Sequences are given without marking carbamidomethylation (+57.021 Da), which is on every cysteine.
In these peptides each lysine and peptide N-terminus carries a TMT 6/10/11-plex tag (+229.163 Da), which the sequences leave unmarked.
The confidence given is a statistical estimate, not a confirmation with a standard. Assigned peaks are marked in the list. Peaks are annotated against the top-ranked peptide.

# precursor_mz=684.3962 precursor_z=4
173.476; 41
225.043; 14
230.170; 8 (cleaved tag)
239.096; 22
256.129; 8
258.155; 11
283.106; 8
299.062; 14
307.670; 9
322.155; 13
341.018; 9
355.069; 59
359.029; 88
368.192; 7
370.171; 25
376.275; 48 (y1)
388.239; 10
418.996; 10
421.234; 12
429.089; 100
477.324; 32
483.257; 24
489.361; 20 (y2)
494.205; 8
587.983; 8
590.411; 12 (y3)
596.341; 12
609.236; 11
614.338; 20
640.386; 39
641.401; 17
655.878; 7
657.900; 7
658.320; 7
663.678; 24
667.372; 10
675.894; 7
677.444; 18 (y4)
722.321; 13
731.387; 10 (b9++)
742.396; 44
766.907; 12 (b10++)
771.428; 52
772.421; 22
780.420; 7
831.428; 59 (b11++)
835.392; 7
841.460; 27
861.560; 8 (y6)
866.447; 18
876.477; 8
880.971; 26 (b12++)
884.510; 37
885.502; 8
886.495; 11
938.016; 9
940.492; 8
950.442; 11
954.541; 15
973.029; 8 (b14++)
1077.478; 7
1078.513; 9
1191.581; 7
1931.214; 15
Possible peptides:
1) DKPDM[+15.9949]SLAEAEVLALSTLK: 99%
Chemical formula: C112[13C]12H211N24[15N]3O38S
Calculated mass: 2733.5443 Da
Precursor error: +4.2 ppm
Intensity explained: 18%
Backbone bonds with an ion: 10 of 18
Protein: Proteasome subunit alpha type (CHLRE_17g724350v5, A8J6K9)
Species: Chlamydomonas reinhardtii
Residues the ladder does not order: D1-E9

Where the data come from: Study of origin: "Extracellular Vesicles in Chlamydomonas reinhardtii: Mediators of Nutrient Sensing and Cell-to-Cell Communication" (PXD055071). The specimen is from Chlamydomonas reinhardtii. Sample details: material: extracellular vesicles from culture medium. Protein digestion was performed with trypsin. Instrument: Orbitrap Fusion, HCD.